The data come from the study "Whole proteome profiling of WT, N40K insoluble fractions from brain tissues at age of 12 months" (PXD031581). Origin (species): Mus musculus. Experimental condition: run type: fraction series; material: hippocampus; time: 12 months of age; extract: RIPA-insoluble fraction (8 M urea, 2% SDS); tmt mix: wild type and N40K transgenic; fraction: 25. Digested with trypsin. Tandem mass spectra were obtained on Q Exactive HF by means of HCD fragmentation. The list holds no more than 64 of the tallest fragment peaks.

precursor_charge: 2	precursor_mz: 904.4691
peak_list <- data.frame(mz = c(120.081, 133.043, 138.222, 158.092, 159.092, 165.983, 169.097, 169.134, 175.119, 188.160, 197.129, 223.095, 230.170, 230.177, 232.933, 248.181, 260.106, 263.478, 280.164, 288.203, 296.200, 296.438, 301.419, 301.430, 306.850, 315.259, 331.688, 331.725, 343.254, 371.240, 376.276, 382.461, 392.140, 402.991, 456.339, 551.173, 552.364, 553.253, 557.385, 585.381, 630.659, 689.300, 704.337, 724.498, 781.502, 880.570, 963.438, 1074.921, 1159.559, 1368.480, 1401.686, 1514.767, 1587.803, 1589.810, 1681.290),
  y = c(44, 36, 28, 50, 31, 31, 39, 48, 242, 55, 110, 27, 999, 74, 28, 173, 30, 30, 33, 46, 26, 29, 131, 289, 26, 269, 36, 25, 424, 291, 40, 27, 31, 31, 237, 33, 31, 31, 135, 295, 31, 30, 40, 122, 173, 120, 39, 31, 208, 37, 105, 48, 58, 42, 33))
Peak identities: 133.043 = immonium C(cam), 158.092 = y1-NH3, 175.119 = y1, 230.170 = whole tag, 288.203 = y2, 296.200 = int. PVV, 315.259 = a1, 343.254 = b1, 456.339 = b2, 557.385 = a3, 585.381 = b3, 704.337 = y6-CH4SO, 781.502 = b5, 880.570 = b6, 963.438 = y8-CH4SO, 1159.559 = y10-CH4SO, 1401.686 = y12-CH4SO
Top hit: (tmt)-LLEPVVC(cam)M(ox)SDMLR
Estimated confidence: 0.65
Alternatives: (tmt)-LLEPVVC(cam)MSDM(ox)LR [0.30]
The site of the modification is ambiguous.
Observed mass: 1806.924 Da